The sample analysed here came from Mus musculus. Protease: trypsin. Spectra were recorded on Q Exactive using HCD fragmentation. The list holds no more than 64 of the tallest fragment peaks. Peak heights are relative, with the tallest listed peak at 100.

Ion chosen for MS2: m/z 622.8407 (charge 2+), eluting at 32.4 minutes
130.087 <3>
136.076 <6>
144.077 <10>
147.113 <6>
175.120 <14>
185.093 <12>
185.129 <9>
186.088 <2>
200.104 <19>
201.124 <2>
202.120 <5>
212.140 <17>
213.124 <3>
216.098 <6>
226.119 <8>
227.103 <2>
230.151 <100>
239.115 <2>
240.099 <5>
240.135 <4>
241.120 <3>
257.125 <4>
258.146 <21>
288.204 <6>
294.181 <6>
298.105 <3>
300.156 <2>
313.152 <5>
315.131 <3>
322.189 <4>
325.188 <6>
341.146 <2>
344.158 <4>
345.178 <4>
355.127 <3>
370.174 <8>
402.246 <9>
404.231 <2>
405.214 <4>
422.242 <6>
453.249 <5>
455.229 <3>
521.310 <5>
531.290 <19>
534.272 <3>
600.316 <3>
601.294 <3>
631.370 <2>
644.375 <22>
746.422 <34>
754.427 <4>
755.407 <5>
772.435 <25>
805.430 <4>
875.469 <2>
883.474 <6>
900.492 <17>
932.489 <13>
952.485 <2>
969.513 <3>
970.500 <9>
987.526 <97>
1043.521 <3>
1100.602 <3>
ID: [Carbamidomethyl]-SLSQQIENIR (moderate)
Precursor neutral mass: 1243.667 Da
What each peak is: 175.120 [y1]; 201.124 [int. LS]; 216.098 [int. SQ]; 230.151 [a2]; 240.135 [b2-H2O]; 257.125 [int. QQ]; 258.146 [b2]; 288.204 [y2]; 344.158 [int. SQQ]; 345.178 [b3]; 402.246 [y3]; 455.229 [b4-H2O]; 531.290 [y4]; 601.294 [b5]; 644.375 [y5]; 754.427 [y6-H2O]; 755.407 [y6-NH3]; 772.435 [y6]; 883.474 [y7-NH3]; 900.492 [y7]; 969.513 [y8-H2O]; 970.500 [y8-NH3]; 987.526 [y8]; 1100.602 [y9]